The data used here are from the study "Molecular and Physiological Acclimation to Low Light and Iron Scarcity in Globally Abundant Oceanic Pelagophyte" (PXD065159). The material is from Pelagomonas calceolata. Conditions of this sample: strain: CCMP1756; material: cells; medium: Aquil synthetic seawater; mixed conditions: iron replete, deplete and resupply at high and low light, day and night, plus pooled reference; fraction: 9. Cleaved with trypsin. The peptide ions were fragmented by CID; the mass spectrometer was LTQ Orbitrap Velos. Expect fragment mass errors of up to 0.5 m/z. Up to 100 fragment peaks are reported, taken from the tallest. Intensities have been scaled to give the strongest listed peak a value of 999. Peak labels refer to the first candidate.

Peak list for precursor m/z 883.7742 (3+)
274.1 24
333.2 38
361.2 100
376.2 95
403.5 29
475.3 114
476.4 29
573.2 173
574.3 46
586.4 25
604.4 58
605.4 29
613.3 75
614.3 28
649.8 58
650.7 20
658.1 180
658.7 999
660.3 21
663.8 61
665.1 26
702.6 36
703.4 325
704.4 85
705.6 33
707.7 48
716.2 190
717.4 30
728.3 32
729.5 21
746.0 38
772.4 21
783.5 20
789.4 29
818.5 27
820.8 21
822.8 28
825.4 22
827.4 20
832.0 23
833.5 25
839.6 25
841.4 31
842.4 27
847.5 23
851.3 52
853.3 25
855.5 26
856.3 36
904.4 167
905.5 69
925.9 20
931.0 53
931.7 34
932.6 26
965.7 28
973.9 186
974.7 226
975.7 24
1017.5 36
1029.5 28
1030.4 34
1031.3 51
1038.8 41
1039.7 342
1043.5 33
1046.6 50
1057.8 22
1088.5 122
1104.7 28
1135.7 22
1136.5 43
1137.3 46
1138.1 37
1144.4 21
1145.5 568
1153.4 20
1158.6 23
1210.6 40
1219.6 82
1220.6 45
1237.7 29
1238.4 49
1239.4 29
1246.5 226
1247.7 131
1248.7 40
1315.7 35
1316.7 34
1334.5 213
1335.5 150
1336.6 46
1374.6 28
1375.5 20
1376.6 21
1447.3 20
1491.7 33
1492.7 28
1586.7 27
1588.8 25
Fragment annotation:
  333.2 a1
  361.2 b1
  376.2 y1
  475.3 y2
  476.4 y2 isotope
  573.2 b3
  574.3 b3 isotope
  604.4 y3
  605.4 y3 isotope
  658.1 y15-H2O 3+ or y9 2+
  660.3 b4
  703.4 y4
  704.4 y4 isotope
  716.2 y10 2+
  789.4 b5
  818.5 y5
  904.4 b6
  905.5 b6 isotope
  931.0 y14 2+
  973.9 b15 2+
  1017.5 b7
  1029.5 y7-NH3
  1046.6 y7
  1145.5 y18 2+
  1219.6 b9
  1220.6 b9 isotope
  1315.7 y9
  1316.7 y9 isotope
  1334.5 b10
  1335.5 b10 isotope
Candidate: [TMT6plex]-MPDSEDLSDDLRNNDVEVK[TMT6plex]
Conf.: almost certain, 99%
Mods: a TMT 6/10/11-plex tag on the N-terminus and a TMT 6/10/11-plex tag on K19 | Chemical formula: C104[13C]8H183N27[15N]2O42S | Mass error: +0.1 ppm | Backbone bonds with an ion: 14 of 18 | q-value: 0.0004 | Species: Pelagomonas calceolata | Observed mass: 2648.301 Da | Residues the ladder does not order: P2-D3, S8-D9, L11-R12